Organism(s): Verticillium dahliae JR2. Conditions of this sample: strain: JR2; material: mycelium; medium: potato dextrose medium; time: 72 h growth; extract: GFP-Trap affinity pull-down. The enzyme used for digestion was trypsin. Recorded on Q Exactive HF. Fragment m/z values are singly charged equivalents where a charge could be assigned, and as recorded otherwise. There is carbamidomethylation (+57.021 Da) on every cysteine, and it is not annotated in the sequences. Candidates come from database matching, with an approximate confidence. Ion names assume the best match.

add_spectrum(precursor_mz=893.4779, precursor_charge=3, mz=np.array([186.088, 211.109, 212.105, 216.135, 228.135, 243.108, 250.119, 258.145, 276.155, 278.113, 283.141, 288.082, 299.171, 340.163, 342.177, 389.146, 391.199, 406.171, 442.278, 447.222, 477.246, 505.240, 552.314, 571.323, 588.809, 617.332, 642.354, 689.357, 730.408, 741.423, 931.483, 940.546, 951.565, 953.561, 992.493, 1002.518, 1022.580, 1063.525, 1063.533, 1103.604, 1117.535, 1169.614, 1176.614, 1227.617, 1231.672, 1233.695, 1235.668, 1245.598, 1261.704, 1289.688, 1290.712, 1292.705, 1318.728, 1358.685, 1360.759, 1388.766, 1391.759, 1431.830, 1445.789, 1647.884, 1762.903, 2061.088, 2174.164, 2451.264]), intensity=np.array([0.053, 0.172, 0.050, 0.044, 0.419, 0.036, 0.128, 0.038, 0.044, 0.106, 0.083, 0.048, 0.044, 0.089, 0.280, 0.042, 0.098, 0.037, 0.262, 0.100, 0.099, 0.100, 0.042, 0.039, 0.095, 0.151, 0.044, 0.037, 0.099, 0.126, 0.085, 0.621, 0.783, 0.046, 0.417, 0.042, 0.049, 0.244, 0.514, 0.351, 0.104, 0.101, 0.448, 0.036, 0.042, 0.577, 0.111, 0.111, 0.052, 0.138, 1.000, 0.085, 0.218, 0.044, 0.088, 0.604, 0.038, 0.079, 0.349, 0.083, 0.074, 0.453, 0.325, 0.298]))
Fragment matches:
276.155 y2
617.332 y5
730.408 y6
940.546 y8
1103.604 y9
552.314 y9++
1318.728 y11
1431.830 y12
1647.884 y14
1762.903 y15
1002.518 y17++
2061.088 y18
2174.164 y19
2451.264 y21
228.135 b2
342.177 b3
505.240 b4
258.145 y2-H2O
211.109 b2-NH3
477.246 a4
299.171 internal LGQ
391.199 internal NYL
406.171 internal QNY
Sequences that fit:
1) VQNYLGQLDSELSKYPILNNIEK, 0.90
PTMs: none
Theoretical neutral mass: 2677.3963 Da
Intensity explained: 36%
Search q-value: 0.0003
Precursor neutral mass: 2677.412 Da
Stretches of unproven order: V1-Q2, Q7-L8, S10-E11, S13-K14, P16-I17, N19-I21, E22-K23